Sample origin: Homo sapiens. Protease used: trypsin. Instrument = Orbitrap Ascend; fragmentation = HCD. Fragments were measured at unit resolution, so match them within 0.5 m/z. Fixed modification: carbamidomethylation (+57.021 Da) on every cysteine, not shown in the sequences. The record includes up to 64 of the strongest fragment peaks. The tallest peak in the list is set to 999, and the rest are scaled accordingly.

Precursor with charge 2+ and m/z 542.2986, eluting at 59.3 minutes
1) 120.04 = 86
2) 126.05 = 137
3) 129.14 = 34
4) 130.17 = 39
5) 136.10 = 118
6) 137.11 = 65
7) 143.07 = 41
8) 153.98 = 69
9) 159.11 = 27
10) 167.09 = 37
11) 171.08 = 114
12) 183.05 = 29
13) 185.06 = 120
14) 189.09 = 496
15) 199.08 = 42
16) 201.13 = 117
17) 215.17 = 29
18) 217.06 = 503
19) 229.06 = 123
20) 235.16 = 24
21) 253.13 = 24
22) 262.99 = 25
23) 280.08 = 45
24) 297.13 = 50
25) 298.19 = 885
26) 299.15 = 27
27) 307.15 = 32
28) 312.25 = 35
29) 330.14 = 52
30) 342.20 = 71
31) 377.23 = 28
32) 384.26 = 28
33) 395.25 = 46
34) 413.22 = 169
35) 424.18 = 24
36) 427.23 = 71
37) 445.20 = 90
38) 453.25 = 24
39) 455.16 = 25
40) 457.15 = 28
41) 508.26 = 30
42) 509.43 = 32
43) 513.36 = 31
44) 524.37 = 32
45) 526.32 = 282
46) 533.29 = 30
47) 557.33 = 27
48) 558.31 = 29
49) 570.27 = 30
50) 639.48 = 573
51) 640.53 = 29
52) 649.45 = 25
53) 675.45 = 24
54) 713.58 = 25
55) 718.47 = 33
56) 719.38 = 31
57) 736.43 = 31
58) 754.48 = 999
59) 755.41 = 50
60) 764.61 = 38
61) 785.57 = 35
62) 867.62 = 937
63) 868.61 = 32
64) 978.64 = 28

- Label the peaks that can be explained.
  185.06 -> y1 | 298.19 -> y2 | 413.22 -> y3 | 526.32 -> y4 | 639.48 -> y5 | 754.48 -> y6 | 867.62 -> y7 | 217.06 -> b2 | 330.14 -> b3 | 445.20 -> b4 | 558.31 -> b5 | 167.09 -> y1-H2O | 395.25 -> y3-H2O | 508.26 -> y4-H2O | 736.43 -> y6-H2O | 978.64 -> y8-H2O | 199.08 -> b2-H2O | 427.23 -> b4-H2O | 189.09 -> a2 | 533.29 -> precursor-H2O++ | 640.53 -> y5 M+1 | 755.41 -> y6 M+1 | 868.61 -> y7 M+1

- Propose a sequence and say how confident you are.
  1. SEIDLLDIR(+10.01) [confident, 99%]

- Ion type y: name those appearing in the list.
  y1, y2, y3, y4, y5, y6 and y7.

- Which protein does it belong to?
  Annexin A3 (ANXA3, P12429), residues 280 to 288.

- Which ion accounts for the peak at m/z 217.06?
  The ion observed at m/z 217.06 is b2. It represents the first 2 residues (SE), charge 1+.